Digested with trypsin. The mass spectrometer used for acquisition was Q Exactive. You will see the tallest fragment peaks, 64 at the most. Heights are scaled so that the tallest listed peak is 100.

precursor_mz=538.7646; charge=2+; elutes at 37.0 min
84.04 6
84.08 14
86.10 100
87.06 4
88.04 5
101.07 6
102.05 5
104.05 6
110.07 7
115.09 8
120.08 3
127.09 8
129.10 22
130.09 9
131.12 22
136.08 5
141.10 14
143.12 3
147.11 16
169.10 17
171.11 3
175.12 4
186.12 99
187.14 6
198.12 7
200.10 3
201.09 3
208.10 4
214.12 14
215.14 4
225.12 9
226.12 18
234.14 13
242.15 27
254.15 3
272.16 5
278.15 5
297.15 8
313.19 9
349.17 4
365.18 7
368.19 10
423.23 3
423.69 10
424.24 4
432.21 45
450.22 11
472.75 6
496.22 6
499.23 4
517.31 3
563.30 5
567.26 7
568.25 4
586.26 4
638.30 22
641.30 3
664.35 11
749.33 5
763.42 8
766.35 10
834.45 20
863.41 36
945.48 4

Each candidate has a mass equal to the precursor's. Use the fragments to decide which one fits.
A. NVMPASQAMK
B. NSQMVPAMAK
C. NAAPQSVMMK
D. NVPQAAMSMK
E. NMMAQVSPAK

D, sequence NVPQAAMSMK. Matching the b and y ions to the spectrum gives 5 for A, 1 for B, 2 for C, 10 for D and 1 for E.

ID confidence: near certain, 99%
Peak identities: {"147.11": "y1", "278.15": "y2", "365.18": "y3", "496.22": "y4", "567.26": "y5", "638.30": "y6", "766.35": "y7", "863.41": "y8", "432.21": "y8 2+", "214.12": "b2", "129.10": "y1-H2O", "130.09": "y1-NH3", "749.33": "y7-NH3", "423.69": "y8-NH3 2+", "87.06": "a1", "186.12": "a2", "297.15": "int. PQA", "368.19": "int. PQAA", "499.23": "int. PQAAM", "586.26": "int. PQAAMS", "84.04": "Q-NH3 immonium", "84.08": "K-NH3 immonium", "101.07": "Q immonium", "104.05": "M immonium"}
Further peaks fit a co-eluting peptide: IQAVTITDSK (2+), giving y2 234.14, b2 242.15, b3 313.19, y3 349.17, y4 450.22, y5 563.30, y6 664.35, y7 763.42, y8 834.45